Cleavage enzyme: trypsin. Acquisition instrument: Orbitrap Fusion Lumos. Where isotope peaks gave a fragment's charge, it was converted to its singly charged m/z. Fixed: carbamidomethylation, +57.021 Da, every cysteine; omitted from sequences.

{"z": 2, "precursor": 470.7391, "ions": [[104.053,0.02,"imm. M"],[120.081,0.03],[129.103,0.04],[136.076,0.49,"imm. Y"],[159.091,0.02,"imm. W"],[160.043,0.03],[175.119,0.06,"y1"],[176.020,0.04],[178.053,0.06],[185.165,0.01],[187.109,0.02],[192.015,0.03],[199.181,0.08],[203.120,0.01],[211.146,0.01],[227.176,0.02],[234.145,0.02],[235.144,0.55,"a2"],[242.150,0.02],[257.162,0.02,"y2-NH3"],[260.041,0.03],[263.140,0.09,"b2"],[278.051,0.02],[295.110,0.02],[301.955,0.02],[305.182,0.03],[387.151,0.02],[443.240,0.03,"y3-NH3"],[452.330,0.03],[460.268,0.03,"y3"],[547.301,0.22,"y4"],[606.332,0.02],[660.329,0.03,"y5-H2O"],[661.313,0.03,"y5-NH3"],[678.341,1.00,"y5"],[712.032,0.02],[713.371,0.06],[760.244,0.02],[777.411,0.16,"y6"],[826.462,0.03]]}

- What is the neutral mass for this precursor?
  939.464 Da, found by subtracting 1.00728 from the m/z and multiplying the difference by 2.

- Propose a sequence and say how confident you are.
  YVMSWVR (prob. 0.99)